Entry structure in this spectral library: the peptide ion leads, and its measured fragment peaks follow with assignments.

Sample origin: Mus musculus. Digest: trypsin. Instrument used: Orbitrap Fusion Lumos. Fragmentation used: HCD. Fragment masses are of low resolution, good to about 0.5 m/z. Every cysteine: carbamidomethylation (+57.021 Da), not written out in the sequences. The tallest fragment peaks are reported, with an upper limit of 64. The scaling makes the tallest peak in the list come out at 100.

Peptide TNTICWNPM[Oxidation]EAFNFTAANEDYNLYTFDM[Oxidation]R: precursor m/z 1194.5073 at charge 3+
147.10  100.0
148.11  18.1
149.14  31.7
185.05  13.9
203.16  35.8
205.01  11.1
216.08  14.8 (b2)
221.15  20.9
295.21  15.0
299.13  20.4 (b3-H2O)
317.18  27.4 (b3)
322.20  35.7 (y2)
347.18  14.8
371.25  11.8
374.10  16.6
412.15  11.1 (b4-H2O)
437.18  16.2 (y3)
572.23  11.6 (b5-H2O)
584.20  13.9 (y4)
679.23  11.4
685.18  57.4 (y5)
686.18  23.7 (y5 iso1)
759.32  14.9 (b6-NH3)
778.43  11.4
848.22  29.6 (y6)
848.96  15.2
849.34  25.3
850.35  23.2
872.34  23.2 (b7-H2O or b14++)
873.30  14.1
890.32  11.9 (b7)
891.32  22.5
940.99  12.9
961.50  12.7 (y7)
962.34  14.5
1051.38  12.4 (y17++)
1075.41  16.7 (y8)
1076.44  17.1
1078.32  12.0
1140.54  11.8
1174.45  11.5
1178.52  12.5
1186.65  12.8
1196.54  30.6
1196.88  11.4
1238.45  16.9 (y9)
1239.45  11.5 (y9 iso1)
1289.35  18.3
1301.51  11.1
1338.50  15.2
1339.25  17.6
1347.55  25.8
1353.52  15.4 (y10)
1354.66  18.9
1355.65  20.6
1466.56  11.7
1482.48  19.2 (y11)
1483.55  11.8 (y11 iso1)
1484.54  21.4
1571.74  13.6
1597.62  15.8
1598.62  17.4
1599.46  12.7
1844.77  12.4
ID confidence: 99%

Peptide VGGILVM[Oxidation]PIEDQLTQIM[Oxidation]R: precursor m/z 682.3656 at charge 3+
147.13  27.8
159.05  11.9
183.16  20.3
185.13  11.6
187.11  16.3
227.11  10.5
299.15  19.0 (a4)
322.19  15.6 (y2)
327.16  16.2 (b4)
332.65  15.3 (y5++)
341.10  11.0
435.21  24.3 (y3)
440.23  23.6 (b5)
455.07  14.1
456.18  11.4
516.28  12.5
539.28  25.8 (b6)
552.13  12.8
563.23  33.8 (y4)
569.10  10.7
570.20  13.1
573.29  13.2
583.24  26.8
600.28  27.7
601.29  12.5
602.13  19.3
619.15  12.5
622.32  12.0
633.11  12.6
637.22  11.4
639.29  19.3
647.15  16.0
664.29  100.0 (y5)
665.22  66.0
666.23  20.5
671.28  22.2
673.23  11.8
673.71  25.4
674.22  11.8
676.34  14.6 (precursor-H2O+++)
677.00  17.5
680.27  27.8 (y11++)
686.26  34.9 (b7)
687.24  12.2 (b7 iso1)
713.40  11.7
754.29  12.1 (y12++)
754.75  11.6
777.38  27.1 (y6)
778.43  11.7 (y6 iso1)
795.30  11.0
805.98  10.8 (b15++)
820.35  12.7
851.43  12.1
858.41  13.1
860.28  17.3
905.37  15.1 (y7)
907.34  10.5
944.24  11.1
952.47  11.8
1020.56  13.2 (y8)
1085.36  12.1
1149.46  17.8 (y9)
1150.40  10.5 (y9 iso1)
1268.41  11.4
ID confidence: 99%